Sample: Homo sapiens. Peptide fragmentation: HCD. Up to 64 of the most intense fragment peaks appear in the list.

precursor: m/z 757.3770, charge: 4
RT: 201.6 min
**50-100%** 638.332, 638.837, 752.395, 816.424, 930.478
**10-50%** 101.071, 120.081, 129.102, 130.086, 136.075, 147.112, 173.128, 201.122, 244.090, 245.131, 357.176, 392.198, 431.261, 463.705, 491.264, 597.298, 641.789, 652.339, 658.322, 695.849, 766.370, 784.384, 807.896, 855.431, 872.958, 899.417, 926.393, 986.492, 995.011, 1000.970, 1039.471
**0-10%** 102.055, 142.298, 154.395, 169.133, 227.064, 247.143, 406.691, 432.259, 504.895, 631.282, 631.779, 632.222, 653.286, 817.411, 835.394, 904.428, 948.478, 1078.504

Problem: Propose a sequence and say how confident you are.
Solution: SLDAHEIC(cam)LQDIQLDPERSLFDQGVK
Est. probability: 99%
Competing matches: none found

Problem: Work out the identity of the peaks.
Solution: 147.112 is y1 +K; 431.261 is y4 +QGV; 638.332 is y11²⁺; 695.849 is y12²⁺ +D; 752.395 is y13²⁺ +L; 816.424 is y14²⁺ +Q; 872.958 is y15²⁺ +I; 930.478 is y16²⁺ +D; 201.122 is b2 +SL; 653.286 is b6; 766.370 is b7 +I; 926.393 is b8 +C(cam); 463.705 is b8²⁺; 1039.471 is b9 +L; 641.789 is b11²⁺ +QD; 129.102 is y1-H2O; 130.086 is y1-NH3; 807.896 is y14-NH3²⁺; 173.128 is a2; 244.090 is internal-QD; 357.176 is internal-LQD; 101.071 is imm. Q; 102.055 is imm. E; 120.081 is imm. F; 638.837 is y11²⁺ M+1